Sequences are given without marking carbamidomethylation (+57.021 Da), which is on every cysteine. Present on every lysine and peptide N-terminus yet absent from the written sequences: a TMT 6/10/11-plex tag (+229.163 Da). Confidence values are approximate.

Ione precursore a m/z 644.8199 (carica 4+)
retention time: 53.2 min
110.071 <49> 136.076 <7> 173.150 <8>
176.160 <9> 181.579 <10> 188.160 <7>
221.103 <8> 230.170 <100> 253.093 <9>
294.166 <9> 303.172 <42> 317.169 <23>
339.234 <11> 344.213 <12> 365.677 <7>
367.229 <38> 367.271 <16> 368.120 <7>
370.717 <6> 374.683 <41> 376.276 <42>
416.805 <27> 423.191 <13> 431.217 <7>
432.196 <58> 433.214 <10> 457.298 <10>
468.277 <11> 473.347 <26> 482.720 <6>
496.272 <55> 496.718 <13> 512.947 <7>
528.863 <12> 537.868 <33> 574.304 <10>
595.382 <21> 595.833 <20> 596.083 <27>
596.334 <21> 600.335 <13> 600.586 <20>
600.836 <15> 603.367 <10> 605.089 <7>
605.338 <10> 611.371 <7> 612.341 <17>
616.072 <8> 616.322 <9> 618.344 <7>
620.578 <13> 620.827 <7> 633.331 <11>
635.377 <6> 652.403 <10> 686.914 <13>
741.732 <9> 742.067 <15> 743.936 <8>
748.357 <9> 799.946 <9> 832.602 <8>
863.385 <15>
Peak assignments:
imm. H 110.071
whole tag 230.170
int(HD) 253.093
b3++ 317.169
a1 339.234
b4-H2O++ 365.677
b1 367.229
y2++ 367.271
int(HDD) 368.120
b4++ 374.683
y1 376.276
y3++ 416.805
b5-H2O++ 423.191
b5++ 432.196
a2 468.277
y4++ 473.347
b2 496.272
b6++ 496.718
y5-H2O++ 528.863
y5++ 537.868
y6++ 595.382
a3 605.338
b3 633.331
y7++ 652.403
y8-H3PO4++ 686.914
y9-H3PO4++ 743.936
b4 748.357
y3 832.602
b5 863.385
Leading candidate: HEHDDENS(+79.97)NDEIVKK [confident]
PTMs: phosphorylation on S8
Formula: C97[13C]12H174N26[15N]3O40P
Calculated monoisotopic mass: 2575.2524 Da
Backbone bonds with an ion: 13 of 14
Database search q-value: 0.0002
Protein: Small subunit rRNA processing factor, putative (PF3D7_1207100, Q8I5X4)
Location: 30-44
Neutral mass: 2575.250 Da
Order not shown by the fragments: N7-S8

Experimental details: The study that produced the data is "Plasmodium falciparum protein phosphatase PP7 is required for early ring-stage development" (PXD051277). The analysed material came from Plasmodium falciparum 3D7. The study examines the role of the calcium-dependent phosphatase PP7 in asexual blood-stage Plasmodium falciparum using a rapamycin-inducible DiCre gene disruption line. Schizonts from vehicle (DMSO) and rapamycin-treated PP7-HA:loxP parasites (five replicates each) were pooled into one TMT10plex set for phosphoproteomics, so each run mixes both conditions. Sample details: strain: 3D7 DiCre PP7-HA:loxP; material: schizonts (saponin-lysed parasite pellet); medium: RPMI 1640 with Albumax II in human erythrocytes; extract: SMOAC phosphopeptide enrichment, basic reversed-phase fractionation; tmt channels: vehicle (DMSO) vs rapamycin-induced PP7 disruption, 5 each; fraction: fraction 4. Digestion was done with trypsin. Measured on Orbitrap Eclipse (HCD).